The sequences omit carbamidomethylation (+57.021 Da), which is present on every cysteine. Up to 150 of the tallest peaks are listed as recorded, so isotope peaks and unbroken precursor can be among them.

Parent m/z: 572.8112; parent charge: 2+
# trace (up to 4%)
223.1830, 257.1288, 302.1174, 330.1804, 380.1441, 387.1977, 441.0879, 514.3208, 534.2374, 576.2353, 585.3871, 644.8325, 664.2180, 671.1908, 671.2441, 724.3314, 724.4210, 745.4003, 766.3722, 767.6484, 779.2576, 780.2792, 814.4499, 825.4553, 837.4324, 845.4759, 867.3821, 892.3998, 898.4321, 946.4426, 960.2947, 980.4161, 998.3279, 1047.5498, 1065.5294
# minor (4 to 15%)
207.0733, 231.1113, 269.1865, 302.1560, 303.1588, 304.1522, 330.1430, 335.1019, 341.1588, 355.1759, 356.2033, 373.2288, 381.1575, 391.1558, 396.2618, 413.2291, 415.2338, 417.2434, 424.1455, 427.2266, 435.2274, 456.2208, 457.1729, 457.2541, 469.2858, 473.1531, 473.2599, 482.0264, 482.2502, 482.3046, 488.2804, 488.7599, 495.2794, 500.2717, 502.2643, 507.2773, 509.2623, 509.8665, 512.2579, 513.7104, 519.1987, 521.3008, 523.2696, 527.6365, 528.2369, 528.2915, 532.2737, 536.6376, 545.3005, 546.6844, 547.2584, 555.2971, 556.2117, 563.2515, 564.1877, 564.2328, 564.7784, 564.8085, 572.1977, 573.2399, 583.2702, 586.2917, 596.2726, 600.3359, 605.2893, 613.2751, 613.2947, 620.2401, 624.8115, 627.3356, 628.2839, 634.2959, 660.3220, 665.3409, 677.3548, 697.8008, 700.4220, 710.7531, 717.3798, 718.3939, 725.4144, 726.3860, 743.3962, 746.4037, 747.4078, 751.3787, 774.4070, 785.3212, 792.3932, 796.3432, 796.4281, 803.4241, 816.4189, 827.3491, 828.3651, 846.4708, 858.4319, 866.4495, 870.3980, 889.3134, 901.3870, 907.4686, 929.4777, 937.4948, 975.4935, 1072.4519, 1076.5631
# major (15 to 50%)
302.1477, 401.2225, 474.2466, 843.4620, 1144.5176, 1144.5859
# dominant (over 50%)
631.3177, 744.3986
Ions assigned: 631.3177 = y7+, 744.3986 = y8+, 843.4620 = y9+, 523.2696 = y11++, 302.1560 = b3+, 401.2225 = b4+, 302.1477 = y3-NH3+, 456.2208 = y5-NH3+, 613.2947 = y7-H2O+, 726.3860 = y8-H2O+, 825.4553 = y9-H2O+, 413.2291 = y9-H2O++, 373.2288 = a4+, 745.4003 = y8+ isotope
Proposed sequence: VAMVIGTPGGSR, probability 90%
Monoisotopic mass: 1143.6070 Da
Matched intensity: 27%
Backbone bonds with an ion: 4 of 11
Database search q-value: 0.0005
Taxon: Caulobacter vibrioides
Observed mass: 1143.608 Da
Residues whose order the peaks leave open: A2-M3, G6-R12

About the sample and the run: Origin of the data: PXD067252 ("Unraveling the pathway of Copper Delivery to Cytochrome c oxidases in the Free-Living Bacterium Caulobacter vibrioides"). The sample was taken from Caulobacter vibrioides NA1000. Sample details: strain: NA1000; material: whole cells. Peptides were generated by digestion with trypsin. Acquired on timsTOF Pro.